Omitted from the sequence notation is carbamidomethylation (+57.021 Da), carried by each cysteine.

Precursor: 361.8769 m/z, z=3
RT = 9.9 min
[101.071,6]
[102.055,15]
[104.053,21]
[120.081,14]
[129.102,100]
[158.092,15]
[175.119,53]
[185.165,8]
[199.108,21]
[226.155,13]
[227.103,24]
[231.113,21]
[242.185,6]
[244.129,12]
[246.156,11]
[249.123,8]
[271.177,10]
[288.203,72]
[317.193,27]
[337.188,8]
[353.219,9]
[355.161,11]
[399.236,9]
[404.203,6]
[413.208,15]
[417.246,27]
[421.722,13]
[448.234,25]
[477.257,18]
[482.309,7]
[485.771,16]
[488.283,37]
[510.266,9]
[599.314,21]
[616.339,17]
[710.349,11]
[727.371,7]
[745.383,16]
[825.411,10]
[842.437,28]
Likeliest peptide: IKPEQAELR (confidence 99%)
PTMs: none | Mass error: +0.4 ppm | Backbone bonds with an ion: 8 of 8 | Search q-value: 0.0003 | Residues whose order the peaks leave open: none
Annotation:
- 175.119: y(1)
- 288.203: y(2)
- 417.246: y(3)
- 488.283: y(4)
- 616.339: y(5)
- 745.383: y(6)
- 842.437: y(7)
- 421.722: y(7)(2+)
- 485.771: y(8)(2+)
- 242.185: b(2)
- 158.092: y(1)-17
- 271.177: y(2)-17
- 399.236: y(3)-18
- 599.314: y(5)-17
- 727.371: y(6)-18
- 825.411: y(7)-17
- 413.208: y(7)-17(2+)
- 477.257: y(8)-17(2+)
- 199.108: PE-28 internal
- 226.155: KP internal
- 227.103: PE internal
- 355.161: PEQ internal
- 101.071: imm(Q)
- 102.055: imm(E)

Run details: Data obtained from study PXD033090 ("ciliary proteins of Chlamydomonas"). Source organism: Chlamydomonas reinhardtii. Proteins were cut into peptides with trypsin. Instrument used: Q Exactive HF. Fragmentation used: HCD.